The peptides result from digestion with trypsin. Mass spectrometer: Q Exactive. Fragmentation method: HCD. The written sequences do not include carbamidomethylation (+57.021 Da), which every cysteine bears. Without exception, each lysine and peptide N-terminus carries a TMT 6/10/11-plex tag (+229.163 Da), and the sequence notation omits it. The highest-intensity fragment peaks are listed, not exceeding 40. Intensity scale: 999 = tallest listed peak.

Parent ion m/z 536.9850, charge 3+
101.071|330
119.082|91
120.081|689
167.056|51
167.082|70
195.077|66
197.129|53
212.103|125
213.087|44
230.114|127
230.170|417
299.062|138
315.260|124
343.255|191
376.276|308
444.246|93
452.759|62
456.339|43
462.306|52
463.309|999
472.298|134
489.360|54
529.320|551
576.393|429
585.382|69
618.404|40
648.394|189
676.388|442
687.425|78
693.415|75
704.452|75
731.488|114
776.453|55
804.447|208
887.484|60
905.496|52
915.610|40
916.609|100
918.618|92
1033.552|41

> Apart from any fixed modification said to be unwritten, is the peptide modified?
None to report.

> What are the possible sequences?
IEGFQTQISK
Match probability: 99%

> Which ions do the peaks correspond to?
| m/z | ion |
|---|---|
| 101.071 | imm Q |
| 120.081 | imm F |
| 212.103 | QT-H2O internal |
| 230.114 | QT internal |
| 230.170 | cleaved tag |
| 315.260 | a1 |
| 343.255 | b1 |
| 376.276 | y1 |
| 463.309 | y2 |
| 472.298 | b2 |
| 529.320 | b3 |
| 576.393 | y3 |
| 648.394 | a4 |
| 676.388 | b4 |
| 687.425 | y4-NH3 |
| 704.452 | y4 |
| 776.453 | a5 |
| 804.447 | b5 |
| 887.484 | b6-H2O |
| 905.496 | b6 |
| 1033.552 | b7 |

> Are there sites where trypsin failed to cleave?
It has none.

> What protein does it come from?
Proteasome activator complex subunit 1 (PSME1, I3JMY4), residues 167 to 176.

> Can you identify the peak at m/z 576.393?
m/z 576.393: y3, the last 3 residues (ISK), charge 1+.

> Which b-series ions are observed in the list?
b1, b2, b3, b4, b5, b6 and b7.